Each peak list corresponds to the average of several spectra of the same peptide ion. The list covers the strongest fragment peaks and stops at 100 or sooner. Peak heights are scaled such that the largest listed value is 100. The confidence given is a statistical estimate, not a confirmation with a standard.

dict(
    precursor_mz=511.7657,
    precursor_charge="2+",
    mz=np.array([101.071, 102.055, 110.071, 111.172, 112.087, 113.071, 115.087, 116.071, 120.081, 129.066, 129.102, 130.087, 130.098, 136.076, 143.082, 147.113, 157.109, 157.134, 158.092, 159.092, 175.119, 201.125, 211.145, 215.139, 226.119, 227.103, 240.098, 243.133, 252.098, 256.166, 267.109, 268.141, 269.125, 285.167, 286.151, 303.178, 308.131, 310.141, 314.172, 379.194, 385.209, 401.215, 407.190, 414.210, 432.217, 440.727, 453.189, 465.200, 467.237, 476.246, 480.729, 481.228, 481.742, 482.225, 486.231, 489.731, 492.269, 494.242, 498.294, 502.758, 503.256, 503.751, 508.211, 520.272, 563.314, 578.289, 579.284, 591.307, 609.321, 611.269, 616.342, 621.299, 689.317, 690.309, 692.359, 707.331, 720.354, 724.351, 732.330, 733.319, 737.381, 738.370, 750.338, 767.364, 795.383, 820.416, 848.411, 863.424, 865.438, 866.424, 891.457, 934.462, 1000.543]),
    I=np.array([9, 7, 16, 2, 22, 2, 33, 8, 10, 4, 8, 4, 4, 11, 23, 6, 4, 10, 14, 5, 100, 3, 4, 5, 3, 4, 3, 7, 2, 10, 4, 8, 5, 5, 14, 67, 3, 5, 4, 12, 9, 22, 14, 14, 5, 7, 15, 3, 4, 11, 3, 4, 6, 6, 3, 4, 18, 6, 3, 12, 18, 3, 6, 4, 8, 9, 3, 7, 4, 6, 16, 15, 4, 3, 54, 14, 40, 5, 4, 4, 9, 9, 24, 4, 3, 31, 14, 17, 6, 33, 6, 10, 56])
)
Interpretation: AALELAEQR, carrying a sodium ion in place of a proton (+21.982 Da) at an undetermined site (confidence 0.99)
From protein: Small ribosomal subunit protein uS4 (rpsD, P0A7V8)
Protein positions: 157-165
Organism: Escherichia coli
Ion assignments:
- 175.119: y1
- 303.178: y2
- 432.217: y3
- 503.256: y4
- 616.342: y5
- 767.364: y6
- 440.727: y7^2
- 476.246: y8^2
- 143.082: b2
- 256.166: b3
- 407.190: b4
- 520.272: b5
- 591.307: b6
- 720.354: b7
- 848.411: b8
- 157.109: y1-18
- 158.092: y1-17
- 285.167: y2-18
- 286.151: y2-17
- 414.210: y3-18
- 486.231: y4-17
- 750.338: y6-17
- 863.424: y7-17
- 934.462: y8-17
- 467.237: y8-18^2
- 115.087: a2
- 379.194: a4
- 563.314: a6
- 692.359: a7
- 820.416: a8
- 502.758: precursor-18^2
- 314.172: internal LAE
- 465.200: internal E[+21.9819]LAE
- 101.071: imm(Q)
- 102.055: imm(E)
- 112.087: imm(R-17)

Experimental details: Species sampled: Escherichia coli. Tandem mass spectra were obtained by HCD.